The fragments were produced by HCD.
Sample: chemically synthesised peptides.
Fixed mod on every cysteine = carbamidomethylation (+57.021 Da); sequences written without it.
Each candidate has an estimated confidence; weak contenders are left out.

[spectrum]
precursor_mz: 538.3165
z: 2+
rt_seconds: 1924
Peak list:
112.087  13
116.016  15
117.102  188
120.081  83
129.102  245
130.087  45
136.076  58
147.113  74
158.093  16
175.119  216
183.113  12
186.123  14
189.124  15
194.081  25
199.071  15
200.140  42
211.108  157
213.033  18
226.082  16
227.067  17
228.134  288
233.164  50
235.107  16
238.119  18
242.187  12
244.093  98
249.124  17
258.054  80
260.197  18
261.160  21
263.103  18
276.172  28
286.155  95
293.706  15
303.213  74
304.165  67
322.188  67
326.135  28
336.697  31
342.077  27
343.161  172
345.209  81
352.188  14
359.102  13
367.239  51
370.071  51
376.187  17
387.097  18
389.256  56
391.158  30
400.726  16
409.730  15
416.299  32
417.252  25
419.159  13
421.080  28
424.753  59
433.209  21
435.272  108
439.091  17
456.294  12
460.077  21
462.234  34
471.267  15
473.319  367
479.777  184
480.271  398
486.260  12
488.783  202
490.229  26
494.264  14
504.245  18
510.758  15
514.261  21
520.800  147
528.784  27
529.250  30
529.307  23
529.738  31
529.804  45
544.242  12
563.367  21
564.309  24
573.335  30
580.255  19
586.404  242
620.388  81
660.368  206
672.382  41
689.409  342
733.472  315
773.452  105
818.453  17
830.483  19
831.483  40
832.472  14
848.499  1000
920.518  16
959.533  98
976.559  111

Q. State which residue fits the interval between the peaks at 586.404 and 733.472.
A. The spacing comes out at 147.068. That corresponds to phenylalanine (F), residue mass 147.068.

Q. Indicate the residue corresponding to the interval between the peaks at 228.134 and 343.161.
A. The spacing of 115.027 matches aspartate (D), whose residue mass is 115.027.

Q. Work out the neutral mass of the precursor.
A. 1074.618 Da [(m/z − 1.00728) × 2].

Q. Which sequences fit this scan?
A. VQDFLGIKR (confidence 0.99)

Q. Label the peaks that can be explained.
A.
- y7, 848.50
- y8-17^2+, 480.27
- y4, 473.32
- y6, 733.47
- b2, 228.13
- y5, 586.40
- y1, 175.12
- y8^2+, 488.78
- y8-18^2+, 479.78
- b3, 343.16
- b2-17, 211.11
- y8, 976.56
- y8-17, 959.53
- internal QD, 244.09
- Imm-F, 120.08
- y2, 303.21
- y7^2+, 424.75
- y6^2+, 367.24
- internal FL-28, 233.16
- p-17^2+, 529.80
- a2, 200.14
- a4, 462.23
- y3, 416.30
- b3-17, 326.14
- b4, 490.23
- p-18^2+, 529.31
- internal DFLG, 433.21
- internal FL, 261.16
- y7-18, 830.48
- internal DF, 263.10
- internal QDFL, 504.25
- internal DFL, 376.19
- internal DF-28, 235.11
- y1-17, 158.09
- y5^2+, 293.71
- Imm-R-17, 112.09
- y4-17, 456.29
- internal IK, 242.19